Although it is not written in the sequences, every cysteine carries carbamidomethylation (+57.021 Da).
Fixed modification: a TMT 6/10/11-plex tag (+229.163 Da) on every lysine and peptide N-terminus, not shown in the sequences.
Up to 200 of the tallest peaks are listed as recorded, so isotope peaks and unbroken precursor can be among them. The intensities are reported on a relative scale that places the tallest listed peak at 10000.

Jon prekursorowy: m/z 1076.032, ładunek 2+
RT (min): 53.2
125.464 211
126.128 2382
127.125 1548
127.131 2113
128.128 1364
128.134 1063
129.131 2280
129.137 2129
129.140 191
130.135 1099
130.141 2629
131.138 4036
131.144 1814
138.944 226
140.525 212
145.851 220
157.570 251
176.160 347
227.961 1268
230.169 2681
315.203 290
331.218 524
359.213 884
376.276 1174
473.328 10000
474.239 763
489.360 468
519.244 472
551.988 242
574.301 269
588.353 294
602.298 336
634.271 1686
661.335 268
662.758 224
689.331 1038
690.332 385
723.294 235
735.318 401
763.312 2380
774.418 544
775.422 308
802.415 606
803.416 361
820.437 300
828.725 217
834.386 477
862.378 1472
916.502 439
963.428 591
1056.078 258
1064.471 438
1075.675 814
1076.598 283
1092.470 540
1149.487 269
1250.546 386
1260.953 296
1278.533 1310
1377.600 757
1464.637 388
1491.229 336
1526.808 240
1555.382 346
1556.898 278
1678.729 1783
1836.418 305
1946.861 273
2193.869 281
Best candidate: ECDEVTEGEVSVDPK 99%
Molecular formula: C84[13C]8H149N19[15N]2O35S
Monoisotopic mass: 2150.0455 Da
Intensity explained: 79%
Bonds covered: 14 of 14
Organism: Drosophila melanogaster
Measured neutral mass: 2150.049 Da
Explained peaks:
126.128: reporter
127.125: reporter
127.131: reporter
128.128: reporter
128.134: reporter
129.131: reporter
129.137: reporter
129.140: reporter
130.135: reporter
130.141: reporter
131.138: reporter
131.144: reporter
230.169: whole tag
331.218: a1
359.213: b1
376.276: y1
473.328: y2
519.244: b2
588.353: y3
634.271: b3
735.318: a4
763.312: b4
834.386: a5
862.378: b5
963.428: b6
1064.471: a7
1092.470: b7
1149.487: b8
1250.546: a9
1278.533: b9
1377.600: b10
1464.637: b11
1678.729: b13

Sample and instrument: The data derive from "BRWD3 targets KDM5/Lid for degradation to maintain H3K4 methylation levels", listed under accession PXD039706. The sample derives from Drosophila melanogaster. Sample conditions: material: embryos; time: 18-24 h after egg laying; extract: anti-HA immunoprecipitation; mixed conditions: BRWD3-HA IP and Oregon-R control IP, 3 replicates each. The protein sample was treated with trypsin for digestion. Run on Orbitrap Fusion, fragmented with HCD.